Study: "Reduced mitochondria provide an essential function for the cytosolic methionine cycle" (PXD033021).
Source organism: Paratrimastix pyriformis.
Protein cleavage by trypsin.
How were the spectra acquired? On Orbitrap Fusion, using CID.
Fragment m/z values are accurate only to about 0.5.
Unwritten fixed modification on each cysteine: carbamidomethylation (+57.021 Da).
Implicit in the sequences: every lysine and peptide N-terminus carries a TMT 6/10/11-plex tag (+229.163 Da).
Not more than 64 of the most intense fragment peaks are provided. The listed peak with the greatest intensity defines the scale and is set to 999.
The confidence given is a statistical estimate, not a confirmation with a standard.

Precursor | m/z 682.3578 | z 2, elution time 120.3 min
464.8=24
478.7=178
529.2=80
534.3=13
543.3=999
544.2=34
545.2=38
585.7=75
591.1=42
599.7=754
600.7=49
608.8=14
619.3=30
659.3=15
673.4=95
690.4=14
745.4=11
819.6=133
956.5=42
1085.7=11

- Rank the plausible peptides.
  FIEAEHELF (confidence 99%)

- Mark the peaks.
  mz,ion
545.2,y4
619.3,b3
690.4,b4
819.6,b5
956.5,b6
478.7,b6(2+)
1085.7,b7
543.3,b7(2+)
599.7,b8(2+)
673.4,parent-18(2+)

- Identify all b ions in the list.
  b3, b4, b5, b6, b7 and b8.

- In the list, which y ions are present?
  y4.

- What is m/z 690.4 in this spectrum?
  The ion observed at m/z 690.4 is b4. It represents the first 4 residues (FIEA), charge 1+.

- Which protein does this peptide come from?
  NAD(P) transhydrogenase, mitochondrial (PAPYR_8461, B0F474), residues 775 to 783.